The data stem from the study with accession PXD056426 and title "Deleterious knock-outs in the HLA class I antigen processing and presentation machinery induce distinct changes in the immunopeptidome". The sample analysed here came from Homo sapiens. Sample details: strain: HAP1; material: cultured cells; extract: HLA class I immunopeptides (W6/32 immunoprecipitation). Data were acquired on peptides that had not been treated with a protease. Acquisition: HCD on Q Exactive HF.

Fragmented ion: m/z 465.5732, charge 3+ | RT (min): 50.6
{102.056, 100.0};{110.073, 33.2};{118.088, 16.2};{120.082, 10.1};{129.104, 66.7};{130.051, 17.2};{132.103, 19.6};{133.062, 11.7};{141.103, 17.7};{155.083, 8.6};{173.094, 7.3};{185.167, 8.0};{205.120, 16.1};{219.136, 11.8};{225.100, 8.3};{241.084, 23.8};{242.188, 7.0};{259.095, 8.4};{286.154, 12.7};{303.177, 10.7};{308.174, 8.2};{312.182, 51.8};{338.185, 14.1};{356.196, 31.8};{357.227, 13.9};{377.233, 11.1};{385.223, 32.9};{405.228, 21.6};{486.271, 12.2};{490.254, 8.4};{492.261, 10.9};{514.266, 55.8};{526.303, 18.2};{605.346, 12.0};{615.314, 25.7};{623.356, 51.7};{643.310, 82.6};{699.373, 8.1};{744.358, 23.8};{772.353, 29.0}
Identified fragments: y1 at 132.10, y2 at 219.14, y3 at 356.20, y5 at 526.30, y6 at 623.36, y6 2+ at 312.18, b2 at 286.15, b3 at 385.22, b4 at 514.27, b5 at 643.31, b6 at 772.35, y3-H2O at 338.19, y6-H2O at 605.35, y6-H2O 2+ at 303.18, a3 at 357.23, a4 at 486.27, a5 at 615.31, a6 at 744.36, internal-PG at 155.08, internal-HS at 225.10, internal-EE-H2O at 241.08, internal-EE at 259.10, internal-GIH at 308.17, internal-PGIH at 405.23, internal-PGIHS at 492.26, imm. E at 102.06, imm. H at 110.07
Proposed sequence: REVEEEPGIHSL
Est. probability: 99%
Other possibilities: none
PTMs: none
Molecular formula: C59H95N17O22
Matched intensity: 78%
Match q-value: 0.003
Source protein: Hypoxia up-regulated protein 1 (HYOU1, Q9Y4L1)
Protein positions: 451-462
Taxon: Homo sapiens
Residues whose order the peaks leave open: R1-E2, G8-I9